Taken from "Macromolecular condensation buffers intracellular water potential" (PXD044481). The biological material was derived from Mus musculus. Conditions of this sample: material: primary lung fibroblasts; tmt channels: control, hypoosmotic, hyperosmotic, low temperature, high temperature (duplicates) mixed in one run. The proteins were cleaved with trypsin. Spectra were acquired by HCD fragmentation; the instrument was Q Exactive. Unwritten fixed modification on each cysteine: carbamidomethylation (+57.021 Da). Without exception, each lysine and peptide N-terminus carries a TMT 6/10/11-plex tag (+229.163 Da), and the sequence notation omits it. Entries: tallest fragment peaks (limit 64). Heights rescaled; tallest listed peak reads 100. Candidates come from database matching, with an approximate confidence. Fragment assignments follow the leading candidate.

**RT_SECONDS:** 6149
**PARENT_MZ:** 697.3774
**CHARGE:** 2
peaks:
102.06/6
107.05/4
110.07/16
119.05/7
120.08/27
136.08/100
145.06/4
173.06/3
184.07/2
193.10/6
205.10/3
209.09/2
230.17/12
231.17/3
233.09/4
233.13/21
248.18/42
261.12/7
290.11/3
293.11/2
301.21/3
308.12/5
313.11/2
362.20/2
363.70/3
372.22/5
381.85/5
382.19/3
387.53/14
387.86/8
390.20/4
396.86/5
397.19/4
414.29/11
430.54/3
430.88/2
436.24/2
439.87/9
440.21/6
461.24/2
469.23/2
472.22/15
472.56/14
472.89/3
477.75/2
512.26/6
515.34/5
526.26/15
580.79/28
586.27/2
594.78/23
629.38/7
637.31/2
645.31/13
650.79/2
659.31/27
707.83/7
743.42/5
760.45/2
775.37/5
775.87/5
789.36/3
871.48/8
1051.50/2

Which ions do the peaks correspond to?
231.17: y2
301.21: b1
414.29: b2
515.34: b3
629.38: b4
743.42: b5
871.48: b6
102.06: immonium E
136.08: immonium Y
230.17: tag ion

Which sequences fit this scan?
  AITNNQYEIV	0.99

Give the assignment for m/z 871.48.
m/z 871.48 = b6; the first 6 residues (AITNNQ), charge 1+.

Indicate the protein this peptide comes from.
Tetraspanin-6 (Tspan6, O70401), residues 236 to 245.

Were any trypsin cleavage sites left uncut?
None were missed.

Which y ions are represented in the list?
y2.